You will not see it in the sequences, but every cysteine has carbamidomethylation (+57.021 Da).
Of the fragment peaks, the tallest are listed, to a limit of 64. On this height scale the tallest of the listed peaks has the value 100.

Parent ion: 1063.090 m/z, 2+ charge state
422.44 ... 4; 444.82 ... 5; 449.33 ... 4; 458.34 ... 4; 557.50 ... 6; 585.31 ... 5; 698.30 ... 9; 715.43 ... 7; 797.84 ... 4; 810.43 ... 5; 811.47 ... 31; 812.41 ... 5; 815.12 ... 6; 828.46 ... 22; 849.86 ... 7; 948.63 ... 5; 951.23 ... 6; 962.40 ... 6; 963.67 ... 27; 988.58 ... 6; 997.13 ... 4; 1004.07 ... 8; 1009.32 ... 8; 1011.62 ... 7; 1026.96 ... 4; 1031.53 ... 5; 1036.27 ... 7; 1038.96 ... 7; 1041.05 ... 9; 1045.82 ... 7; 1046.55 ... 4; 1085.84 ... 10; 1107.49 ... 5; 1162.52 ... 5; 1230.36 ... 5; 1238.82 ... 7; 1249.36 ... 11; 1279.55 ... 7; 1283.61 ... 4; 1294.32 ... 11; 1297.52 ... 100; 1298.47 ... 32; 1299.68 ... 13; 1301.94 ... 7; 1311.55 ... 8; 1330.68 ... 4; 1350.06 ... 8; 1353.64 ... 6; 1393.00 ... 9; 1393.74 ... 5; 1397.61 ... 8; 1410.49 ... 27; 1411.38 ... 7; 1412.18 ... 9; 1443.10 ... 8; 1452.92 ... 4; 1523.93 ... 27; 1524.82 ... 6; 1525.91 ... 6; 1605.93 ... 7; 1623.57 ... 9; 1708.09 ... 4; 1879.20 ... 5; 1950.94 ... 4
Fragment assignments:
m/z 1085.84: y11
m/z 1297.52: y13
m/z 1708.09: y17
m/z 1879.20: y19
m/z 715.43: b7
m/z 828.46: b8
m/z 1311.55: b13
m/z 1011.62: y10-NH3
m/z 1279.55: y13-H2O
m/z 1393.74: y14-NH3
m/z 698.30: b7-NH3
m/z 810.43: b8-H2O
m/z 811.47: b8-NH3
m/z 1605.93: b16-NH3
m/z 1283.61: a13
m/z 1523.93: y15 or b15
m/z 812.41: b8-NH3 isotope
m/z 1298.47: y13 isotope
Matches: {"VM[Oxidation]GNAILLPDGTILVVNGANK": 0.90}
Chemical formula: C93H161N25O29S
Measured neutral mass: 2124.165 Da
Order not fixed by the main ion series: V1-M2, G3-N4, A5-L7, P9-D10, G11-I13, L14-K21

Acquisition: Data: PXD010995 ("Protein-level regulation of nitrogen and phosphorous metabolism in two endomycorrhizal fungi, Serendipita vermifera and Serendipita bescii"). The sample under study is from Serendipita vermifera MAFF 305830. Conditions of this sample: method: 2D LC-MS/MS, LTQ Orbitrap. Proteolytic enzyme: trypsin. Fragment m/z values are accurate only to about 0.5.